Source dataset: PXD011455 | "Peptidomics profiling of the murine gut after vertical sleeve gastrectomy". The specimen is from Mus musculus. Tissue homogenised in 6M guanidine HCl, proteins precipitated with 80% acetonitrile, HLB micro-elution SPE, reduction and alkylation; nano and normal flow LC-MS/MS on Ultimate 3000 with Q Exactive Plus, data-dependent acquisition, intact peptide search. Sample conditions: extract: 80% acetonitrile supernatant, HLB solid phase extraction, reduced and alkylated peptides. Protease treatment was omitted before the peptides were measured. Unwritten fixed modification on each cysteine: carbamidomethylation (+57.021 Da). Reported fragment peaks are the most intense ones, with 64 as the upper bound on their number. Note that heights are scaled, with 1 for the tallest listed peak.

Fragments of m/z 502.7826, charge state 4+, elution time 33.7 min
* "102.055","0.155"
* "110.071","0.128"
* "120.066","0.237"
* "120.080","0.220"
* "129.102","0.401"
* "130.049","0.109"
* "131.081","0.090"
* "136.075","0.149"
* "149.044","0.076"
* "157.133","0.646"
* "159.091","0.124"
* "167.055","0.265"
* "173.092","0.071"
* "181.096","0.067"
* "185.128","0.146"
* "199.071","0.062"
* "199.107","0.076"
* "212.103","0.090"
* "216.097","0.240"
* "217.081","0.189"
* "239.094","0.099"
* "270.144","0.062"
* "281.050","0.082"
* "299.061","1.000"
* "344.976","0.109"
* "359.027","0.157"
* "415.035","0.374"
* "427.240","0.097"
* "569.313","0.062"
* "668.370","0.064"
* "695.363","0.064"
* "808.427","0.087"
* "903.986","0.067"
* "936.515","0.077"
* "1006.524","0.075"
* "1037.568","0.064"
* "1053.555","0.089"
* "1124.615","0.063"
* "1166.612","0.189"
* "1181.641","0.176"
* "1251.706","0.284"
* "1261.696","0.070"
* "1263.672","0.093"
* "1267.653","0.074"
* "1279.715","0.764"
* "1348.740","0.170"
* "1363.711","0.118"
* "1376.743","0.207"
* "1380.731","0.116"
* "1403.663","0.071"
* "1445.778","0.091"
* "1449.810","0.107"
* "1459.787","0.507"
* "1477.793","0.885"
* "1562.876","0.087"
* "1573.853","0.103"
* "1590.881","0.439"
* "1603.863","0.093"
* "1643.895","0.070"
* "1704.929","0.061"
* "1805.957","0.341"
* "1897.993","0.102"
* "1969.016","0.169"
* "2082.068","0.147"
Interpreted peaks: 102.055 immonium E, 185.128 y2-H2O, 270.144 b7+++, 427.240 b11+++, 808.427 b7, 936.515 b8, 1037.568 b9, 1166.612 b10, 1251.706 a11, 1261.696 b11-H2O, 1279.715 b11, 1376.743 b12, 1459.787 b13-H2O, 1477.793 b13, 1562.876 a14, 1573.853 b14-NH3, 1590.881 b14, 1704.929 b15, 1805.957 b16
Candidate sequences:
- PPKKNQDKTEIPTINTIA [0.99]
Modifications: none
Formula: C88H150N24O29
Calculated mass: 2007.1001 Da
Precursor error: +0.6 ppm
Share of listed intensity explained: 39%
Cleavages seen: 10 of 17
Protein: Kappa-casein (CSN3, P02668)
Location: 130-147
Precursor neutral mass: 2007.101 Da
Stretches of unproven order: P1-D7, I17-A18